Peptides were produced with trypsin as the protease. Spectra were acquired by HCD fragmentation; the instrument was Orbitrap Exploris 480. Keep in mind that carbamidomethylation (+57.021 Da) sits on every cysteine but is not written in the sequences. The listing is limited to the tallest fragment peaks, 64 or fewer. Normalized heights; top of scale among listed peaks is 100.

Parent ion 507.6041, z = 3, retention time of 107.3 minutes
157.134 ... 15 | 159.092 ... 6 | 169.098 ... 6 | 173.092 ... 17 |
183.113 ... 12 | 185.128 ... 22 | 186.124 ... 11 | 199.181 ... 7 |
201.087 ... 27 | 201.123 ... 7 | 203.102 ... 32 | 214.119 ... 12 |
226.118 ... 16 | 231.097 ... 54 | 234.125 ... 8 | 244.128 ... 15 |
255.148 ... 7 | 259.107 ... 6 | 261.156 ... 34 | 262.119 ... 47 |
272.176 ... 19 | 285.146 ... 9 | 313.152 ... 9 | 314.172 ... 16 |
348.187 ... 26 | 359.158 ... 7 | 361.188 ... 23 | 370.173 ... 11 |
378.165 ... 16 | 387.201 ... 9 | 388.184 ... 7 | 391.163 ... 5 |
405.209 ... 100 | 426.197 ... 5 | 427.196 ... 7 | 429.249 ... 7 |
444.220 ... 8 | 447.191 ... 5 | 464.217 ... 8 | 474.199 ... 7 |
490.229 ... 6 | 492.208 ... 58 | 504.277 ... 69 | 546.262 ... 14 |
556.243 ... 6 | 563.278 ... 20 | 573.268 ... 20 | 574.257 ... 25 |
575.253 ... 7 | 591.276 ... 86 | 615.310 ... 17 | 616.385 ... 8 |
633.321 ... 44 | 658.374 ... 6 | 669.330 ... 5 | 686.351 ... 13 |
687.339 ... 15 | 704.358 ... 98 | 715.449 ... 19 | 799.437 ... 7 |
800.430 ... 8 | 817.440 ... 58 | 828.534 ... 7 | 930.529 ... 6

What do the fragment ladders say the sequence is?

The precursor, m/z 507.6041 with charge state 3+, has neutral mass 1519.790 Da.

y series from the C-terminal end, starting value H2O + H+ (19.018):
y2 261.156: +242.138 = a gap that could be E + L/I, or K + N
y3 348.187: +87.031 = S
y4 405.209: +57.022 = G
y5 504.277: +99.068 = V
y6 633.321: +129.044 = E
y? 930.529: +297.208 = residues left unassigned
End of the y ladder to MH+: 590.27 = residues left unassigned

b ions: N-terminus first, starting mass one proton (1.007):
b2 231.097: +230.090 = a gap that could be E + T, or M + V
b3 378.165: +147.068 = F
b4 492.208: +114.043 = N
b5 591.276: +99.068 = V
b6 704.358: +113.082 = L/I
b7 817.440: +113.082 = L/I

Across the two ladders, b 817.440 to the complement of y 633.321: 71.04 = A

Reading, N- to C-terminus: [230.090]FNVLLAEVGS[242.138] (unresolved stretches are given as masses). L stands for leucine or isoleucine, which have the same mass.

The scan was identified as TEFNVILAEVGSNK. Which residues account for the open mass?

The gap of 230.090 is TE, calculated 230.090.
The gap of 242.138 is NK, calculated 242.138.
Whole peptide: calculated 1519.788 Da, measured 1519.790.

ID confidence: near certain
Interpreted peaks:
- 261.156: y2
- 348.187: y3
- 405.209: y4
- 504.277: y5
- 633.321: y6
- 930.529: y9
- 231.097: b2
- 378.165: b3
- 492.208: b4
- 591.276: b5
- 704.358: b6
- 817.440: b7
- 244.128: y2-NH3
- 387.201: y4-H2O
- 388.184: y4-NH3
- 615.310: y6-H2O
- 474.199: b4-H2O
- 573.268: b5-H2O
- 686.351: b6-H2O
- 687.339: b6-NH3
- 799.437: b7-H2O
- 203.102: a2
- 464.217: a4
- 563.278: a5
- 157.134: LA-CO internal
- 173.092: AE-CO internal
- 185.128: LA internal
- 186.124: NV-CO internal
- 201.087: AE internal
- 214.119: NV internal
- 234.125: FN-CO internal
- 262.119: FN internal
- 314.172: LAE internal
- 361.188: FNV internal
- 391.163: EFN internal
- 490.229: EFNV internal